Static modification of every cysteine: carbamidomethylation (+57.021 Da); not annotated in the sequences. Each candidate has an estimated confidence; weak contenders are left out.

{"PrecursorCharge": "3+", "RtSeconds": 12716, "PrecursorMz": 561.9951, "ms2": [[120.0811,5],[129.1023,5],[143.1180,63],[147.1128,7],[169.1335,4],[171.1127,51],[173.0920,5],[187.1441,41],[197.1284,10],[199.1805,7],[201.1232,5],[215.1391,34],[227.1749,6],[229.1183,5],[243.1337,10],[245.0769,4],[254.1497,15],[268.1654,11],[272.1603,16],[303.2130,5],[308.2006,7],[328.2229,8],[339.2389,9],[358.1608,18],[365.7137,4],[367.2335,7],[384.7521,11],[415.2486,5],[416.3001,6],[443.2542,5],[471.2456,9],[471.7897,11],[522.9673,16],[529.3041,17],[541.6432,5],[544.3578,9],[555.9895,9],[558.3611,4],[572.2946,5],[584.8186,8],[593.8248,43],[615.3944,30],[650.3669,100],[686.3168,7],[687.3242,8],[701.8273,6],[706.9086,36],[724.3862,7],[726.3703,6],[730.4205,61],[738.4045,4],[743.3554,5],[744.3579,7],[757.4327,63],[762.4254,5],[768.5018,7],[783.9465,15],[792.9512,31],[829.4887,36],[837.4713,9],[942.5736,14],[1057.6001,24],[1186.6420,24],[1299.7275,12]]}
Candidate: VATLLEDLVDAQLRK
Confidence: 0.99
Formula: C74H130N20O24; Error: +4.0 ppm; Matched intensity: 88%; Bonds covered: 14 of 14; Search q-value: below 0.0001; Observed mass: 1682.963 Da
Peak labels: 129.1023 (y1-H2O), 143.1180 (a2), 147.1128 (y1), 171.1127 (b2), 173.0920 (internal AT), 187.1441 (internal TL-CO), 197.1284 (internal TL-H2O), 199.1805 (internal LL-CO), 201.1232 (internal DL-CO), 215.1391 (internal TL), 227.1749 (internal LL), 229.1183 (internal DL), 243.1337 (internal LE), 245.0769 (internal ED), 254.1497 (b3-H2O), 272.1603 (b3), 303.2130 (y2), 308.2006 (y5²⁺), 328.2229 (internal TLL), 358.1608 (internal LED), 365.7137 (y6²⁺), 367.2335 (b4-H2O), 415.2486 (y7²⁺), 416.3001 (y3), 471.2456 (internal LLED), 471.7897 (y8²⁺), 529.3041 (y9²⁺), 544.3578 (y4), 555.9895 (precursor-H2O³⁺), 584.8186 (y10-H2O²⁺), 593.8248 (y10²⁺), 615.3944 (y5), 650.3669 (y11²⁺), 706.9086 (y12²⁺), 724.3862 (b7-H2O), 730.4205 (y6), 757.4327 (y13²⁺), 783.9465 (y14-H2O²⁺), 792.9512 (y14²⁺), 829.4887 (y7), 837.4713 (b8-H2O), 942.5736 (y8), 1057.6001 (y9), 1186.6420 (y10), 1299.7275 (y11)

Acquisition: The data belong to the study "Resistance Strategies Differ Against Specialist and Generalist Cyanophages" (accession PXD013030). Sample conditions: organism: Synechococcus; treatment: cyanophage infection. Digestion was done with trypsin. Mass spectrometer Q Exactive, fragmentation HCD.